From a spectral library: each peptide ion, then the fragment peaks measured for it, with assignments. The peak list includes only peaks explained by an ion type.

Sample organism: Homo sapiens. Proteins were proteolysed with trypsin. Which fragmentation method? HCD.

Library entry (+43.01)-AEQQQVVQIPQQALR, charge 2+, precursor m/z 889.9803
x=1407.797 y=0.100 <y12>
x=1279.744 y=0.160 <y11>
x=1151.692 y=0.320 <y10>
x=1067.546 y=0.101 <b9>
x=1052.621 y=0.666 <y9>
x=953.554 y=0.431 <y8>
x=825.496 y=0.255 <y7>
x=727.336 y=0.263 <b6>
x=712.410 y=1.000 <y6>
x=695.380 y=0.155 <y6-NH3>
x=628.269 y=0.215 <b5>
x=500.209 y=0.126 <b4>
x=386.166 y=0.087 <internal-EQQ>
x=385.183 y=0.075 <internal-QQQ>
x=372.151 y=0.090 <b3>
x=368.157 y=0.161 <internal-EQQ-H2O>
x=288.203 y=0.326 <y2>
x=258.108 y=0.084 <internal-EQ>
x=257.124 y=0.204 <internal-QQ>
x=244.092 y=0.076 <b2>
x=240.098 y=0.137 <internal-EQ-H2O>
x=228.134 y=0.088 <internal-QV>
x=226.119 y=0.071 <internal-PQ>
x=175.119 y=0.384 <y1>
Match probability: 0.99

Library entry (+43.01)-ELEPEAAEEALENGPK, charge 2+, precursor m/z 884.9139
x=1354.650 y=0.677 <y13>
x=1257.596 y=0.107 <y12>
x=1128.554 y=0.337 <y11>
x=1057.517 y=0.278 <y10>
x=986.480 y=0.316 <y9>
x=857.438 y=0.219 <y8>
x=728.395 y=0.169 <y7>
x=677.828 y=0.260 <y13 2+>
x=657.357 y=0.167 <y6>
x=627.263 y=0.108 <internal-PEAAEE>
x=544.274 y=0.172 <y5>
x=498.220 y=0.108 <internal-PEAAE>
x=415.230 y=0.184 <y4>
x=415.183 y=0.107 <b3>
x=369.177 y=0.163 <internal-PEAA>
x=301.188 y=0.111 <y3>
x=298.140 y=0.353 <internal-PEA>
x=286.140 y=0.496 <b2>
x=243.134 y=0.264 <internal-LE>
x=227.103 y=0.394 <internal-EP>
x=215.139 y=0.120 <internal-LE-CO>
x=201.087 y=0.090 <internal-EA>
x=199.108 y=0.220 <internal-EP-CO>
x=173.056 y=1.000 <b1>
x=145.061 y=0.144 <a1>
x=129.103 y=0.095 <y1-H2O>
x=102.055 y=0.238 <E immonium>
Match probability: 0.99

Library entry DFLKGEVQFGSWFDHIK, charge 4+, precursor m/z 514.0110
x=989.472 y=0.128 <y8>
x=789.425 y=0.074 <b7>
x=690.334 y=0.158 <b6>
x=659.343 y=0.231 <y5>
x=624.307 y=0.073 <y10-NH3 2+>
x=512.290 y=0.086 <y4>
x=495.753 y=0.063 <y8 2+ isotope>
x=495.250 y=0.050 <y8 2+>
x=414.709 y=0.069 <y6-NH3 2+>
x=397.259 y=0.072 <y3>
x=263.103 y=0.113 <b2>
x=260.193 y=0.132 <y2>
x=242.186 y=0.064 <y2-H2O>
x=235.105 y=0.385 <a2>
x=159.089 y=0.239 <W immonium>
x=147.110 y=0.118 <y1>
x=130.085 y=0.096 <y1-NH3>
x=129.101 y=0.208 <y1-H2O>
x=120.079 y=1.000 <F immonium>
x=101.069 y=0.117 <Q immonium>
Match probability: 0.99

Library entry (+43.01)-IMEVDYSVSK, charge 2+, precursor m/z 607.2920
x=926.442 y=0.202 <y8>
x=797.401 y=0.266 <y7>
x=698.336 y=0.143 <y6>
x=583.309 y=0.085 <y5>
x=420.245 y=0.082 <y4>
x=417.181 y=0.148 <b3>
x=288.138 y=0.055 <b2>
x=261.090 y=0.166 <internal-ME>
x=234.145 y=0.045 <y2>
x=157.097 y=0.416 <b1>
x=147.113 y=0.180 <y1>
x=136.076 y=0.220 <Y immonium>
x=129.102 y=0.813 <a1>
x=104.053 y=0.230 <M immonium>
x=102.055 y=0.062 <E immonium>
x=86.097 y=1.000 <L/I immonium>
Match probability: 0.99